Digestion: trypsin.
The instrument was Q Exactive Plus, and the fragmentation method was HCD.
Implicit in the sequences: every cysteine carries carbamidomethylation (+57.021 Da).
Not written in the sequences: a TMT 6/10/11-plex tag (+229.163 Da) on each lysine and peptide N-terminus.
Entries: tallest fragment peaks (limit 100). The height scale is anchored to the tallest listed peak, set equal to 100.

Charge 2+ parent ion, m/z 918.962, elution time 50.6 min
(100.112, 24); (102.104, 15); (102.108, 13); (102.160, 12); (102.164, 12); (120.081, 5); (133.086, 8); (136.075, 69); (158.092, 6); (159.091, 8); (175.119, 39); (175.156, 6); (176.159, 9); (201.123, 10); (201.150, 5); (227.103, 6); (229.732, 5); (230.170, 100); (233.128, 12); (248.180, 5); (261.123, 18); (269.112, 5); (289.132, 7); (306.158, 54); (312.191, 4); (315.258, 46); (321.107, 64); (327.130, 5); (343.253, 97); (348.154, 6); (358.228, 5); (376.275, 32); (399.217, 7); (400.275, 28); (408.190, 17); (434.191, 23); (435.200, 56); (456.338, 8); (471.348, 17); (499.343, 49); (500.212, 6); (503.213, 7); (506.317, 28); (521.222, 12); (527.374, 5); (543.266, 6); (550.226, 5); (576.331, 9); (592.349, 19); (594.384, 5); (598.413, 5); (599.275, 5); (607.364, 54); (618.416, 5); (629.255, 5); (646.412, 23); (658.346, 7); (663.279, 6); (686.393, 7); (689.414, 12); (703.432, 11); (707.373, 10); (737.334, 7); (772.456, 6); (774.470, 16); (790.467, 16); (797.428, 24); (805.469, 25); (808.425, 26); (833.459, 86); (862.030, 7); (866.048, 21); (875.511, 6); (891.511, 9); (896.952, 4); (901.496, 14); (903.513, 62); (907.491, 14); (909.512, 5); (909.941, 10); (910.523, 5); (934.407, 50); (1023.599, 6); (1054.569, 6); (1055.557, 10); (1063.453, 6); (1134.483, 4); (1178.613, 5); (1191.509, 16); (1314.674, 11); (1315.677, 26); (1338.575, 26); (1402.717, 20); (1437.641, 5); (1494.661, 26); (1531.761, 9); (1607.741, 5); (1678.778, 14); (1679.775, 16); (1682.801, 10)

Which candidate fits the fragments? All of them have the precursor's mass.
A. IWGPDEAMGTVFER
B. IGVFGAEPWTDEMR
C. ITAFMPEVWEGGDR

B = IGVFGAEPWTDEMR. Matching the b and y ions to the spectrum gives 3 for A, 20 for B and 3 for C.

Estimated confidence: near certain, 99%
Peak labels: 175.119 = y1, 306.158 = y2, 435.200 = y3, 550.226 = y4, 934.407 = y7, 1063.453 = y8, 1134.483 = y9, 1191.509 = y10, 1338.575 = y11, 1437.641 = y12, 1494.661 = y13, 343.253 = b1, 400.275 = b2, 499.343 = b3, 646.412 = b4, 703.432 = b5, 774.470 = b6, 903.513 = b7, 1402.717 = b11, 1531.761 = b12, 158.092 = y1-NH3, 289.132 = y2-NH3, 315.258 = a1, 471.348 = a3, 618.416 = a4, 875.511 = a7, 500.212 = int(PWTD), 629.255 = int(PWTDE), 120.081 = imm F, 159.091 = imm W, 230.170 = tag ion